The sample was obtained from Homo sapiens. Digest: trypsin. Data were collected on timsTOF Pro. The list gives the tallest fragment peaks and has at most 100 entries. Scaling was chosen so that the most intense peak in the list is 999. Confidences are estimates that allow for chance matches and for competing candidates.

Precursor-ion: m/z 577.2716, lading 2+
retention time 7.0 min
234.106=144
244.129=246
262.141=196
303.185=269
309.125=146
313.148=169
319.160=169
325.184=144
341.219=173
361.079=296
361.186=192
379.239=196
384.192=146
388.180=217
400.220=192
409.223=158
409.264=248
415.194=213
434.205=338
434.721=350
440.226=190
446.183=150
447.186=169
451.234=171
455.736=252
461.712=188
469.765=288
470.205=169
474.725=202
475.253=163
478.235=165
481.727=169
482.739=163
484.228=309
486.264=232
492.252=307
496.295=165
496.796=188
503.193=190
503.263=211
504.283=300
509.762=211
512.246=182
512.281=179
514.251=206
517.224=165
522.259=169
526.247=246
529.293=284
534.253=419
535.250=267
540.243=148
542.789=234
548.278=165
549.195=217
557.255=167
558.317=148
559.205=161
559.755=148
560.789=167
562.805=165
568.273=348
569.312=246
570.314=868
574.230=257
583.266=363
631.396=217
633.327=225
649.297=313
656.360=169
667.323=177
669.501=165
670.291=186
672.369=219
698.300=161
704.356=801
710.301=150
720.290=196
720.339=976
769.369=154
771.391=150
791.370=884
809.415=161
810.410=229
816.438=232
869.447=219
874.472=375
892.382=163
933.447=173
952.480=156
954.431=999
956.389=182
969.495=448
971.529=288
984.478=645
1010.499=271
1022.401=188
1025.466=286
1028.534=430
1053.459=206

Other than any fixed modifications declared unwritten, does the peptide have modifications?
Yes. Modification entry: propionamide on C7.

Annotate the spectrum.
mz,ion
475.25,y4
649.30,y5
720.34,y6
791.37,y7
954.43,y8
1025.47,y9
434.21,b5
568.27,parent-H2O(2+)

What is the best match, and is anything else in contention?
AGAYAAC(+71.04)QEAK
How sure: near certain

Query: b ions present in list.
b5.

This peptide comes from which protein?
E3 ubiquitin-protein ligase UBR1 (UBR1, Q8IWV7), residues 273 to 283.

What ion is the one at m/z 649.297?
It is y5 at m/z 649.297: the last 5 residues (CQEAK), charge 1+.

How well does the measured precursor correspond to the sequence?
Calculation gives m/z 577.2690, hence an error of +4.6 ppm.